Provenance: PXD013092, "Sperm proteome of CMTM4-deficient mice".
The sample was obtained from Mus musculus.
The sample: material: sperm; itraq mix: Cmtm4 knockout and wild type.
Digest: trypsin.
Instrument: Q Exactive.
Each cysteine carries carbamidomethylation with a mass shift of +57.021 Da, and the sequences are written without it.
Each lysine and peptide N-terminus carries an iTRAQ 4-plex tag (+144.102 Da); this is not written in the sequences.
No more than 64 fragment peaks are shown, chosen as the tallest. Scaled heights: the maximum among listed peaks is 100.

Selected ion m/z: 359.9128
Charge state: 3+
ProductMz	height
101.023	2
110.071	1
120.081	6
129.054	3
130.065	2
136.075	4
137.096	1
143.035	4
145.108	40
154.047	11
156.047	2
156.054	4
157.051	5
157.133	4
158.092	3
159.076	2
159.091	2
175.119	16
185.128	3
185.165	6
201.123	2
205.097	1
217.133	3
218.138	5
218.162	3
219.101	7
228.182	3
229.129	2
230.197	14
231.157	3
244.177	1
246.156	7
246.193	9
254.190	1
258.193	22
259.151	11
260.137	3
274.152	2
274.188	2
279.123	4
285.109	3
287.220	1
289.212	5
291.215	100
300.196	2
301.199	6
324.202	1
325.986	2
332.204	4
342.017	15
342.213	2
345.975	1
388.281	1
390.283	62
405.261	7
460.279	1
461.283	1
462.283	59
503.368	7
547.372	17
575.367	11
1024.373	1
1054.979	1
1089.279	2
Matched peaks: 291.215 y1 +K, 390.283 y2 +V, 503.368 y3 +L, 258.193 b1 +L, 405.261 b2 +F, 462.283 b3 +G, 575.367 b4 +L, 274.188 y1-NH3, 230.197 a1, 547.372 a4, 205.097 internal-FG, 120.081 imm. F, 145.108 tag ion
Best hit: LFGLLVK (0.98)
Chemical formula: C48[13C]6H92N10[15N]2O10; Calculated monoisotopic mass: 1076.7201 Da; Precursor mass error: -3.3 ppm; Share of listed intensity explained: 64%; Bonds covered: 6 of 6; Neutral mass: 1076.717 Da; Residues the ladder does not order: none